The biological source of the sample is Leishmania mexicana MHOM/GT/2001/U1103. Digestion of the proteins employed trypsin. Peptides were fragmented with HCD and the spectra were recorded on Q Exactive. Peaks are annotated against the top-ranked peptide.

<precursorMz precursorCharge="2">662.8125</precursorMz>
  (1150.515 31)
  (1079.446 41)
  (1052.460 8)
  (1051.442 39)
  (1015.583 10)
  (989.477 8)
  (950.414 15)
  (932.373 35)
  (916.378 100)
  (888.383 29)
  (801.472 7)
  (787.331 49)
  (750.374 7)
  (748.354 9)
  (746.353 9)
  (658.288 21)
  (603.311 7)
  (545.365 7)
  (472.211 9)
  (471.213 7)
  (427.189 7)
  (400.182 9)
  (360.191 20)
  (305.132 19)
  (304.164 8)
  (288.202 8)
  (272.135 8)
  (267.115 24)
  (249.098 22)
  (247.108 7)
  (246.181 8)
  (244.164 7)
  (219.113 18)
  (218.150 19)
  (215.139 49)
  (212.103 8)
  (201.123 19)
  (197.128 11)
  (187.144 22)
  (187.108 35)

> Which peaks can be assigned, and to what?
246.181 is y2, 272.135 is b2, 472.211 is b4, 658.288 is b5, 787.331 is b6, 916.378 is b7, 1079.446 is b8, 1150.515 is y9-H2O, 888.383 is a7, 1051.442 is a8

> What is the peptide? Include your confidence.
  RDEAWEEYVK: firm, 99%

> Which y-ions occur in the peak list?
y2.

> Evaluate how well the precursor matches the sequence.
The expected m/z is 662.8120, making the error +0.7 ppm.

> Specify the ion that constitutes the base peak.
The peak at m/z 916.378 is assigned to b7, which represents the first 7 residues (RDEAWEE), charge 1+.

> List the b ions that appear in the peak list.
b2, b4, b5, b6, b7 and b8.